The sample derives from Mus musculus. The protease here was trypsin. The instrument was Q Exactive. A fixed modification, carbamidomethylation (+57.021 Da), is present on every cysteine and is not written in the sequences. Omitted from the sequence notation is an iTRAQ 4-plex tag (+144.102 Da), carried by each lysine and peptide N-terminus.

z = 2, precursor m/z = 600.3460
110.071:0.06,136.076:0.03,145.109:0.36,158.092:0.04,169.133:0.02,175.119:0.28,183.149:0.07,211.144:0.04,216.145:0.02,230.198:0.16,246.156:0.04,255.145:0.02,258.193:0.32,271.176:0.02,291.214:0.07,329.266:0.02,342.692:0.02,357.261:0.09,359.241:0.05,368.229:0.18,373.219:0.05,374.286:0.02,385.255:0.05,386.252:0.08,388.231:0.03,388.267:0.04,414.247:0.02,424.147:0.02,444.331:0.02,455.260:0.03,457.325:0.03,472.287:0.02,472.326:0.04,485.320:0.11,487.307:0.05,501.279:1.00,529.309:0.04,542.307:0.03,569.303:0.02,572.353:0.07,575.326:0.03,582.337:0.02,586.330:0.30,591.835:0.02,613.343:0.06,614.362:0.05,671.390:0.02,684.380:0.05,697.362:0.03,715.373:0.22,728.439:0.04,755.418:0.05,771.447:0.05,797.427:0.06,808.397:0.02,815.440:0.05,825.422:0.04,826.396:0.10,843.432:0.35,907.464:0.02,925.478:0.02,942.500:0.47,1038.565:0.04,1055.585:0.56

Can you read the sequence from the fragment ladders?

Precursor m/z 600.3460, charge 2+, neutral mass 1198.677 Da.

Take water plus a proton (19.018) as the start and read the y series from the C-terminus:
y1 175.119: +156.101 = R
y3 385.255: +210.136 = a mass that would fit L/I + P
y4 472.287: +87.032 = S
y5 529.309: +57.022 = G
y6 586.330: +57.021 = G
y7 715.373: +129.043 = E
y8 843.432: +128.059 = Q
y9 942.500: +99.068 = V
Interval from the last y ion to the full peptide (MH+): 257.18 = L/I with the terminal +144.10

b ladder, read from the N-terminal end, beginning with a proton (1.007):
b1 258.193: +257.186 = L/I with the terminal +144.10
b2 357.261: +99.068 = V
b3 485.320: +128.059 = Q
b4 614.362: +129.042 = E
b5 671.390: +57.028 = G
b7 815.440: +144.050 = a mass that would fit G + S
How far from the last b ion to MH+ minus water? 366.23 = a gap of unknown composition

From these steps alone: LVQEGGS<210.136>R. Any L could be I.

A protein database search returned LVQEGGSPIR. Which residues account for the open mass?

210.136 = PI (calculated 210.137)
The whole peptide comes to 1198.679 Da, against 1198.677 measured.

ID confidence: 99%
Explained peaks: 145.109 (whole tag), 158.092 (y1-NH3), 175.119 (y1), 183.149 (internal-PI-CO), 211.144 (internal-PI), 230.198 (a1), 258.193 (b1), 271.176 (y2-NH3), 329.266 (a2), 357.261 (b2), 368.229 (y3-NH3), 385.255 (y3), 455.260 (y4-NH3), 457.325 (a3), 472.287 (y4), 485.320 (b3), 529.309 (y5), 569.303 (y6-NH3), 586.330 (y6), 591.835 (precursor-NH3^2), 614.362 (b4), 671.390 (b5), 697.362 (y7-H2O), 715.373 (y7), 797.427 (b7-H2O), 815.440 (b7), 825.422 (y8-H2O), 843.432 (y8), 925.478 (y9-NH3), 942.500 (y9)